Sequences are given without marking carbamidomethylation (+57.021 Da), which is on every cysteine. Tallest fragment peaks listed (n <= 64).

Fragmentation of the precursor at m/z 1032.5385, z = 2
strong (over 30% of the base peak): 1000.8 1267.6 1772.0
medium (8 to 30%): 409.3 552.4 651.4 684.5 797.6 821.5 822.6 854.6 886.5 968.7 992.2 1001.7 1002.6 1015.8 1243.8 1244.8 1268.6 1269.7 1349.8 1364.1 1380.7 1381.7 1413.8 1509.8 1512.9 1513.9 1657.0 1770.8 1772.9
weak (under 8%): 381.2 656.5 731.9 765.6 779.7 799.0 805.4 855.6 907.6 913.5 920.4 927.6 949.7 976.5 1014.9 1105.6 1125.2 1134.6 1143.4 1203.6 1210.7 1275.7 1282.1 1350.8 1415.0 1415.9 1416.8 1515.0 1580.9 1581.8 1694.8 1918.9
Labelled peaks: 409.3 -> y3, 552.4 -> y4, 651.4 -> y5, 821.5 -> y7, 949.7 -> y8, 1210.7 -> y10, 1267.6 -> y11, 1380.7 -> y12, 1509.8 -> y13, 1580.9 -> y14, 684.5 -> b6, 797.6 -> b7, 854.6 -> b8, 968.7 -> b9, 1243.8 -> b11, 1413.8 -> b13, 1512.9 -> b14, 1770.8 -> b16, 656.5 -> a6, 822.6 -> y7 iso1, 1244.8 -> b11 iso1, 1268.6 -> y11 iso1, 1415.0 -> b13 iso1, 1513.9 -> b14 iso1, 1581.8 -> y14 iso1
Best match: LKLEAELGNM(ox)QGLVE(me)DFK (prob. 80%); alternatively LKLEAELGNM(ox)QGLVED(me)FK (prob. 5%)
Same sequence; the site is what is uncertain.
From protein: Keratin, type II cytoskeletal 8 (KRT8, P05787)
Residues: 159-176
Species: Homo sapiens
Observed mass: 2063.062 Da

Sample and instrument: Species of origin: Homo sapiens. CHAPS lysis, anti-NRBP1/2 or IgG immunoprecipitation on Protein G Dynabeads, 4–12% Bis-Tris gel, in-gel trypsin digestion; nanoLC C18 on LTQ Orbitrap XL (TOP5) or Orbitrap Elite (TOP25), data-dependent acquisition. Conditions of this sample: strain: MCF-7; material: cells; extract: immunoprecipitate, in-gel trypsin digest. Digested with trypsin. Low-resolution MS/MS; allow 0.5 m/z on fragment masses.